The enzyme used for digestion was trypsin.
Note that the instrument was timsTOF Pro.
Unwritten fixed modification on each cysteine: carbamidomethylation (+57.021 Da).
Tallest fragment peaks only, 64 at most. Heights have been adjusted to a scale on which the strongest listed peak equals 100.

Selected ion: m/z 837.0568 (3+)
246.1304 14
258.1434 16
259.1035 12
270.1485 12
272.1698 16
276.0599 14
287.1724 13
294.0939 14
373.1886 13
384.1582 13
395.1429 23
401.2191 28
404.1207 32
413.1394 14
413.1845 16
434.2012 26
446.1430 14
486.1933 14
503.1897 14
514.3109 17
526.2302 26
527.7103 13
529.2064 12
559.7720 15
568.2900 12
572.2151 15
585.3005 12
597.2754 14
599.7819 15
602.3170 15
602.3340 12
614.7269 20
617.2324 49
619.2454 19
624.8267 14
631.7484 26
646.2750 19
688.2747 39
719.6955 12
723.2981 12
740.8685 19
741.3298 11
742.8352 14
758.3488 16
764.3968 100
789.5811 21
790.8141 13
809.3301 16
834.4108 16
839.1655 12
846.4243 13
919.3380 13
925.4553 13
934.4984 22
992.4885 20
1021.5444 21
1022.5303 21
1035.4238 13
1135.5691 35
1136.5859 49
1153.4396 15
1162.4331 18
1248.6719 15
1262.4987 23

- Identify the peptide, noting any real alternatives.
  NNDCIAACDQVINSGLYSIEPR
How sure: 99%
Could also be: nothing close

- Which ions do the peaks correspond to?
  258.1434 (internal SGL) | 259.1035 (internal NSG) | 272.1698 (y2) | 401.2191 (y3) | 404.1207 (internal CDQ) | 503.1897 (internal NDCI) | 559.7720 (y10-NH3++) | 568.2900 (y10++) | 617.2324 (b5) | 624.8267 (y11++) | 688.2747 (b6) | 764.3968 (y6) | 919.3380 (b8) | 934.4984 (y8) | 1021.5444 (y9) | 1135.5691 (y10) | 1162.4331 (b10) | 1248.6719 (y11)

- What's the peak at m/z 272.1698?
  m/z 272.1698 is due to y2, that is, the last 2 residues (PR), charge 1+.

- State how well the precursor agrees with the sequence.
  With a calculated m/z of 837.0531, the error comes to +4.5 ppm.